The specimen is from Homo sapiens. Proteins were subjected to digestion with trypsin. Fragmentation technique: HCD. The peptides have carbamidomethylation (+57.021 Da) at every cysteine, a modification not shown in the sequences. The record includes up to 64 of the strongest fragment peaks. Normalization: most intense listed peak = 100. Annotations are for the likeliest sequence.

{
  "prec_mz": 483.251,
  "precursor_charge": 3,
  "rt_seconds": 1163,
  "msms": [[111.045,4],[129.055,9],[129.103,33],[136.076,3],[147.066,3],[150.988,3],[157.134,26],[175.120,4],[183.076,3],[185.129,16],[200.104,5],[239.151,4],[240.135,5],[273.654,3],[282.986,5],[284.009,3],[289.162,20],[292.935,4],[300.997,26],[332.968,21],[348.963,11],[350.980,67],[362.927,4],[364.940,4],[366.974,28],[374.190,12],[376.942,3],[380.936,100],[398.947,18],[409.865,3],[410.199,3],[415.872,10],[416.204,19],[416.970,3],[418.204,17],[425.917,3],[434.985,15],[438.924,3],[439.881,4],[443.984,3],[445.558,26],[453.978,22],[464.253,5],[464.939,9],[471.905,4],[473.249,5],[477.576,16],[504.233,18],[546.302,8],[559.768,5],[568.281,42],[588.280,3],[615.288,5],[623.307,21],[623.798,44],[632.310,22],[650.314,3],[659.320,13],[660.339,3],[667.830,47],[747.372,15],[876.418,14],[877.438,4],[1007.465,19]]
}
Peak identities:
175.120  y1 +R
289.162  y2 +N
418.204  y3 +E
546.302  y4 +K
273.654  y4++
660.339  y5 +N
747.372  y6 +S
374.190  y6++
876.418  y7 +E
1007.465  y8 +M
504.233  y8++
568.281  y9++ +K
632.310  y10++ +Q
667.830  y11++ +A
445.558  y11+++
185.129  b2 +LA
559.768  y9-NH3++
623.307  y10-H2O++
623.798  y10-NH3++
659.320  y11-NH3++
157.134  a2
477.576  parent-NH3+++
200.104  int AQ
Candidate sequences:
1. LAQKMESNKENR | very high, 99%
Chemical formula: C58H102N20O21S | Calculated mass: 1446.7249 Da | Explained intensity: 46% | Cleavages seen: 11 of 11 | Protein: Stathmin-4 (STMN4, Q9H169) | Position in protein: 145-156 | Measured neutral mass: 1446.731 Da | Residues the ladder does not order: none